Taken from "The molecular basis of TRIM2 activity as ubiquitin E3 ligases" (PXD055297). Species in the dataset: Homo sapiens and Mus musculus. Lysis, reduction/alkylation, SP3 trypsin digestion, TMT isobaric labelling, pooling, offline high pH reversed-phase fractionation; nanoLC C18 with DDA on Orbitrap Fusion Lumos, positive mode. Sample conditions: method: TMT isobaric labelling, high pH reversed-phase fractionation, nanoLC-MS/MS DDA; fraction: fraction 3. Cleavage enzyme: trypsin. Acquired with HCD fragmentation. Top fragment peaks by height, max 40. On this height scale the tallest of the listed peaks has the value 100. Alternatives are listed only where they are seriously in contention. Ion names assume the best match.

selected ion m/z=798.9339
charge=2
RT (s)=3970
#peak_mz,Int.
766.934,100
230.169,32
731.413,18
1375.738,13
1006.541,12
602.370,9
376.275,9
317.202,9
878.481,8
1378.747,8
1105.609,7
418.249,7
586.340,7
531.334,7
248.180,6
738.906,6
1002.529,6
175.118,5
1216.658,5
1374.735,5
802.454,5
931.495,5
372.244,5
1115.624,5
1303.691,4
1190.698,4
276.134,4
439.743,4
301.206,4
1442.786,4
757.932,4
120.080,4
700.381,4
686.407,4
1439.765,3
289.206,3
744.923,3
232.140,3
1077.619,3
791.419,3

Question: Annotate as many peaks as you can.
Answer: 766.934 precursor-CH4SO 2+ | 230.169 cleaved tag | 731.413 b5 | 1006.541 b7 | 602.370 b4 | 317.202 b1 | 878.481 b6 | 1105.609 b8 | 418.249 b2 | 531.334 b3 | 1002.529 y9-CH4SO | 175.118 y1 | 1216.658 y11-CH4SO | 802.454 y7-CH4SO | 931.495 y8-CH4SO | 1115.624 y10-CH4SO | 120.080 imm F | 289.206 a1 | 232.140 y2 | 1077.619 a8

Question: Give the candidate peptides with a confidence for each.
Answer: [+229.1629]-STLAEFQVIM[+15.9949]GR
ID confidence: 0.99
Other candidates: none in contention

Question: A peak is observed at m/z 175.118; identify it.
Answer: At m/z 175.118 the ion is y1, which denotes the last residue (R), charge 1+.

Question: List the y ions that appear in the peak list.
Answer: y1 and y2.

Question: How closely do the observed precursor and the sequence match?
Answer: The calculated value is m/z 798.9345, and the resulting error is -0.7 ppm.

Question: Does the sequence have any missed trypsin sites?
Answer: Missed cleavages: none.